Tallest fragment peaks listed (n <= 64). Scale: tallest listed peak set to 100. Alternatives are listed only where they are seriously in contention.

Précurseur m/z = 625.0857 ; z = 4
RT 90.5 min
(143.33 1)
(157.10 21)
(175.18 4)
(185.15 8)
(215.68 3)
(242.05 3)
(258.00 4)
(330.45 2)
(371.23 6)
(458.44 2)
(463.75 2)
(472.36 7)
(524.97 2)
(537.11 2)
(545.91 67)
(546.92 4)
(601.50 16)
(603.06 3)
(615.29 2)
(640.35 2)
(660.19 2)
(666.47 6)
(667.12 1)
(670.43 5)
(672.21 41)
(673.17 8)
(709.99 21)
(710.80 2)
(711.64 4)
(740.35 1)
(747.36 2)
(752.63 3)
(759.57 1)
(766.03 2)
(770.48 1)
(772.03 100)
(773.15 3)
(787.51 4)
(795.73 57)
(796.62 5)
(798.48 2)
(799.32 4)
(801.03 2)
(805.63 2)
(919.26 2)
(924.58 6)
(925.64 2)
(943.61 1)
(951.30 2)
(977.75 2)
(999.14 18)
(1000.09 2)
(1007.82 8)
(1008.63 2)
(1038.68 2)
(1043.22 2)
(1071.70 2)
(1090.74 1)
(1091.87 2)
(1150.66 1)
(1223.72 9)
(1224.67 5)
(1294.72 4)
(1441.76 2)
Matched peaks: y19 3+ = 772.03; y8 2+ = 545.91; y20 3+ = 795.73; y16 3+ = 672.21; a2 or y1-H2O = 157.10; y14 3+ = 601.50; y16 2+ = 1007.82; b2 = 185.15; y7 2+ = 472.36; b4 = 371.23; b9 = 924.58; y12 2+ = 787.51; y1 = 175.18; y3 2+ = 215.68; b3 = 242.05; b9 M+1 = 925.64
Candidates:
1) IAGEIPDLDRVIDFPWTEVRR (99%)
PTMs: none | Formula: C113H177N31O33 | Theoretical neutral mass: 2496.3125 Da | Precursor error: +0.5 ppm | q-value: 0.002 | Precursor neutral mass: 2496.314 Da

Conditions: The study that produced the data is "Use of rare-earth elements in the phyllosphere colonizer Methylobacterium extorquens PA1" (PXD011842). Species of origin: Methylorubrum extorquens PA1. Recorded for this sample: strain: PA1; material: bacterial cells. The proteins were cleaved with trypsin. Run on Orbitrap Fusion, fragmented with HCD. The fragment scans are low resolution (about ±0.5 m/z).